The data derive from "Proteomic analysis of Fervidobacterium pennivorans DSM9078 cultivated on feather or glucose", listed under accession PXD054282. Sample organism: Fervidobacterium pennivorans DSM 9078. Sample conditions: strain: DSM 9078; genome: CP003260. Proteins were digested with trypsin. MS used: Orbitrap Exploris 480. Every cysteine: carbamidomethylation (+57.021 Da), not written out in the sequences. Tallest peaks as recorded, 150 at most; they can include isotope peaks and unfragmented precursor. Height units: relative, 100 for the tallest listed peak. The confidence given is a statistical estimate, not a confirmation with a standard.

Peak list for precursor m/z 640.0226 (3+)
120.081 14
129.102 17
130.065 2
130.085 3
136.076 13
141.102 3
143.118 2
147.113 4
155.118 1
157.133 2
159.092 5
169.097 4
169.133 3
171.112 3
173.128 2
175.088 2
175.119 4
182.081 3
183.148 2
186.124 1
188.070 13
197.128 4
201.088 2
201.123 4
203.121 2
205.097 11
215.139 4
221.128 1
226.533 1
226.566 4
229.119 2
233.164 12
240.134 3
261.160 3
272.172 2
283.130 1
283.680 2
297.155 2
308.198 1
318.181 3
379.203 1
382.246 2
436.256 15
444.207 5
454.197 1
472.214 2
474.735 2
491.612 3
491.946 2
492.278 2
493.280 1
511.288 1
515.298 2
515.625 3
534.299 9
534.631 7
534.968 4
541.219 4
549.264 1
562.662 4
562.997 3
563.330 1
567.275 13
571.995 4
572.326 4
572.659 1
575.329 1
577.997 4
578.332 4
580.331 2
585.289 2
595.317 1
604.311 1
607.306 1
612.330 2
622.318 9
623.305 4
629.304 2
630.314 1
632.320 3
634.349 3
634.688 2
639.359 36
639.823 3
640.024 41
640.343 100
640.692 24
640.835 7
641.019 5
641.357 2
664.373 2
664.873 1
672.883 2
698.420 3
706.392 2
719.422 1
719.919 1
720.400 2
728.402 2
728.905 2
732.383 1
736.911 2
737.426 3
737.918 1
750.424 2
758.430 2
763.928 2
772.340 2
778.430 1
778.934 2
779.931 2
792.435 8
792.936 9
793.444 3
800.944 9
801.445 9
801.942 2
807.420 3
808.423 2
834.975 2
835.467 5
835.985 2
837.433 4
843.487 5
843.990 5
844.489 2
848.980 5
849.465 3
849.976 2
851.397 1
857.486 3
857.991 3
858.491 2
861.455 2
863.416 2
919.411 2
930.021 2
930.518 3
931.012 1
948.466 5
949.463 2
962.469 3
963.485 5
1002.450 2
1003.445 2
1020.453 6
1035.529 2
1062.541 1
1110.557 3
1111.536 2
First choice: RGVPRPRPPYPAQAGLW
Match probability: 50%
Lower-ranked matches: something else (50%)
Measured neutral mass: 1917.046 Da
Assignments: prec^3 = 640.02, Y immonium = 136.08, y1 = 205.10, b15^2 = 800.94, b15^2 isotope = 801.45, b15-NH3^2 isotope = 792.94, b15-NH3^2 = 792.44, W immonium = 159.09, b16-NH3^2 = 848.98, b16^2 = 857.49, b15-NH3^2 2nd isotope = 793.44, b16^2 isotope = 857.99, prec-NH3^3 = 634.35, y2 = 318.18, b15^2 2nd isotope = 801.94, b10-NH3^2 = 580.33, b5^2 = 283.68, b13-NH3^2 = 728.40, b12^2 = 672.88, b12-NH3^2 = 664.37, b13-NH3^2 isotope = 728.91, b16^2 2nd isotope = 858.49, prec-NH3^3 isotope = 634.69, b13^2 = 736.91, b12-NH3^2 isotope = 664.87